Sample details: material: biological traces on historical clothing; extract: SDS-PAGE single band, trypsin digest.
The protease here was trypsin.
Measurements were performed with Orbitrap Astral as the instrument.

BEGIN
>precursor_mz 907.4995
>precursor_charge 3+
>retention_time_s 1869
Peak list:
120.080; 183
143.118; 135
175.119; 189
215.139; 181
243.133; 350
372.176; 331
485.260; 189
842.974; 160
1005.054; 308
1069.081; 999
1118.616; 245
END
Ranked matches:
  IEELVGAPIDIISTGPDRNETIVLR	fairly confident, 90%
PTMs: none; Precursor mass error: +0.4 ppm; Intensity explained: 85%; Observed mass: 2719.477 Da
Fragment assignments: 175.119 [y1], 215.139 [a2], 243.133 [b2], 372.176 [b3], 485.260 [b4], 1005.054 [y18^2], 1069.081 [y20^2], 1118.616 [y21^2]